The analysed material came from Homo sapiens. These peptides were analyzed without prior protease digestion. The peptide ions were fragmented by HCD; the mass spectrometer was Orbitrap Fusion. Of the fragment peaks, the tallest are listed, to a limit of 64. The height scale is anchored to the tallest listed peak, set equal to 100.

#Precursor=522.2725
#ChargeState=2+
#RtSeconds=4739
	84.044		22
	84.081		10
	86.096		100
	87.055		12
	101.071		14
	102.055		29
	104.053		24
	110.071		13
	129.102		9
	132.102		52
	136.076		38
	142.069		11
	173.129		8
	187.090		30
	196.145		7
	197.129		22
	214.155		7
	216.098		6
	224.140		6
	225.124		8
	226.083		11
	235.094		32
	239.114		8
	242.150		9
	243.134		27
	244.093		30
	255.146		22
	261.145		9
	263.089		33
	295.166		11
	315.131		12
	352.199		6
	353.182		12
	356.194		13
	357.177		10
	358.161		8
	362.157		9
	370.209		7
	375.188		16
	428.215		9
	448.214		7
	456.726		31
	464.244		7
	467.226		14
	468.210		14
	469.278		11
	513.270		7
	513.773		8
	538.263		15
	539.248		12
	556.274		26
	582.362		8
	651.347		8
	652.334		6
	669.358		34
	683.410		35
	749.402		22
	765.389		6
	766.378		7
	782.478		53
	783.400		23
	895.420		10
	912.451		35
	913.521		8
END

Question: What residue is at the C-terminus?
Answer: It is leucine or isoleucine (L/I).

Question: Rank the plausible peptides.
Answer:
1) QLQDALNEL (0.99)

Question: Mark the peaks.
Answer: 84.044 [immonium E-H2O], 86.096 [immonium L/I], 87.055 [immonium N], 101.071 [a1], 102.055 [immonium E], 132.102 [y1], 214.155 [a2], 216.098 [int. QD-CO], 224.140 [b2-H2O], 225.124 [b2-NH3], 242.150 [b2], 243.134 [y2-H2O], 244.093 [int. QD], 261.145 [y2], 315.131 [int. QDA], 352.199 [b3-H2O], 353.182 [b3-NH3], 357.177 [y3-H2O], 358.161 [y3-NH3], 370.209 [b3], 375.188 [y3], 428.215 [int. LQDA], 467.226 [b4-H2O], 468.210 [b4-NH3], 513.270 [prec-H2O(2+)], 513.773 [prec-H2O(2+) isotope], 538.263 [b5-H2O], 539.248 [b5-NH3], 556.274 [b5], 651.347 [b6-H2O], 652.334 [b6-NH3], 669.358 [b6], 765.389 [b7-H2O], 766.378 [b7-NH3], 783.400 [b7], 895.420 [b8-NH3], 912.451 [b8]